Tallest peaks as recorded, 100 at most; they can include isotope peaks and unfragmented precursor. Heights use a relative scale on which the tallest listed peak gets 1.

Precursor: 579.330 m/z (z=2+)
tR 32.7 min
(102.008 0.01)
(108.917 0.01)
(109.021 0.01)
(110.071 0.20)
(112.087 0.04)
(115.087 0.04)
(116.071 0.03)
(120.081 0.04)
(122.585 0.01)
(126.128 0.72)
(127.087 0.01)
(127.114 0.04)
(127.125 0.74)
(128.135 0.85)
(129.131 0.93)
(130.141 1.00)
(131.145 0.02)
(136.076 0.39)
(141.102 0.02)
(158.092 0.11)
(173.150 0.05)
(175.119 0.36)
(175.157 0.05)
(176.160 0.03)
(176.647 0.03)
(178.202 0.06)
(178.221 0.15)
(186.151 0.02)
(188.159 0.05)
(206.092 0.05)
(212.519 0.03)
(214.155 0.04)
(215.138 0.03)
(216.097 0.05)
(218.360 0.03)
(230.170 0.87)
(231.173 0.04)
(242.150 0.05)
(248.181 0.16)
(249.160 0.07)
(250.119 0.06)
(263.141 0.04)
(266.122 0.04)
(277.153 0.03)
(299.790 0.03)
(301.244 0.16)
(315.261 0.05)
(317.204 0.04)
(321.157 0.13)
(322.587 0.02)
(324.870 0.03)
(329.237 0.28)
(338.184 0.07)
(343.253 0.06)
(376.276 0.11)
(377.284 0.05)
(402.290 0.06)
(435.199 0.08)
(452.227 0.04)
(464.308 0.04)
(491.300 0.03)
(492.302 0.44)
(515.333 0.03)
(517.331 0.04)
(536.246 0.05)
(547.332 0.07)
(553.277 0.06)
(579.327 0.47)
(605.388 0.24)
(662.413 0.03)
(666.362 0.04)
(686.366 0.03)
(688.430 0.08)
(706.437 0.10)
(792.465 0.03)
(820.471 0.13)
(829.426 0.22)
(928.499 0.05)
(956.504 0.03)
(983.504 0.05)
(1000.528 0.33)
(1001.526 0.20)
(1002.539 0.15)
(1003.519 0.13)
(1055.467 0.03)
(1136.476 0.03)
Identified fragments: reporter = 130.141; reporter = 129.131; intact tag = 230.170; reporter = 128.135; reporter = 127.125; reporter = 126.128; b2 = 492.302; imm Y = 136.076; y1 = 175.119; b1 = 329.237; b3 = 605.388; y6 = 829.426; a1 = 301.244; b5 = 820.471; y2-NH3 = 321.157; y1-NH3 = 158.092; b4 = 706.437; b4-H2O = 688.430; y3-NH3 = 435.199; y2 = 338.184; y4 = 553.277; TN internal = 216.097; y4-NH3 = 536.246; intact tag iso1 = 231.173; a2 = 464.308; imm R-NH3 = 112.087; y3 = 452.227; y5 = 666.362; IT internal = 215.138; reporter = 131.145
Assignment: (+229.16)-VYITNYR, 0.99
Mods: a TMT 6/10/11-plex tag on the N-terminus | Monoisotopic mass: 1156.6443 Da | Explained intensity: 69% | Bond coverage: 6 of 6 | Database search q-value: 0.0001 | Observed mass: 1156.645 Da

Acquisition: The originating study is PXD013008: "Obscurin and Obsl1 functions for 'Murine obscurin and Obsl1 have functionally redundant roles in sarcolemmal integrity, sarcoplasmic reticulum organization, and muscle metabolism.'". The sample was prepared from Mus musculus. Sample details: run type: fraction series; material: soleus muscle. Protease for the digest: trypsin. The peptide ions were fragmented by HCD; the mass spectrometer was LTQ Orbitrap Elite.